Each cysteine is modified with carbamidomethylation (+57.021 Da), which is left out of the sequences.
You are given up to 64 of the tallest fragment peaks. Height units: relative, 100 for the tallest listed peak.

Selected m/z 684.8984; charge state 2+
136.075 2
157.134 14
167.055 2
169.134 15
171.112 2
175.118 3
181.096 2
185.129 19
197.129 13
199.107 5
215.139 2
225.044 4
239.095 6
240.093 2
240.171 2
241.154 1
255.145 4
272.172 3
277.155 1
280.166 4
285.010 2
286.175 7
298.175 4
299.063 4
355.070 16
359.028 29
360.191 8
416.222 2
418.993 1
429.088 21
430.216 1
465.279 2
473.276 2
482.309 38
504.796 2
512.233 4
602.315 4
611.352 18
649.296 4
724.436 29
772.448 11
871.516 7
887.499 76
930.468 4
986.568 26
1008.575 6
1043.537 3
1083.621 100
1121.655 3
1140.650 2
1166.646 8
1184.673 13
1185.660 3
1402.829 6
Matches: {"ALTPVYLEPLPR": "secure, 99%"}
Chemical formula: C65H105N15O17 | Precursor mass error: +0.7 ppm | Share of listed intensity explained: 58% | Bonds covered: 8 of 11 | Neutral mass: 1367.782 Da
Fragment ions:
136.075 2 imm. Y
157.134 14 a2
167.055 2 unassigned
169.134 15 internal PV-CO
171.112 2 internal TP-CO
175.118 3 y1
181.096 2 internal TP-H2O
185.129 19 b2
197.129 13 internal PV
199.107 5 internal TP
215.139 2 internal LT
225.044 4 unassigned
239.095 6 unassigned
240.093 2 unassigned
240.171 2 unassigned
241.154 1 unassigned
255.145 4 y2-NH3
272.172 3 y2
277.155 1 internal YL
280.166 4 internal TPV-H2O
285.010 2 unassigned
286.175 7 b3
298.175 4 internal TPV
299.063 4 unassigned
355.070 16 unassigned
359.028 29 unassigned
360.191 8 internal PVY
416.222 2 unassigned
418.993 1 unassigned
429.088 21 unassigned
430.216 1 unassigned
465.279 2 y4-NH3
473.276 2 internal PVYL
482.309 38 y4
504.796 2 unassigned
512.233 4 unassigned
602.315 4 unassigned
611.352 18 y5
649.296 4 unassigned
724.436 29 y6
772.448 11 unassigned
871.516 7 unassigned
887.499 76 unassigned
930.468 4 unassigned
986.568 26 y8
1008.575 6 unassigned
1043.537 3 unassigned
1083.621 100 y9
1121.655 3 unassigned
1140.650 2 unassigned
1166.646 8 unassigned
1184.673 13 y10
1185.660 3 unassigned
1402.829 6 unassigned

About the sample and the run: Organisms in this study: Spodoptera frugiperda and Trichoplusia ni. Sample conditions: strain: High Five; material: cells; extract: tryptic peptides, high pH reversed-phase prefractionated; method: MaxQuant Andromeda peak list, HCD FTMS. Digestion protease: trypsin. Processing: isotope clusters collapsed and converted to charge 1; other peaks left as measured.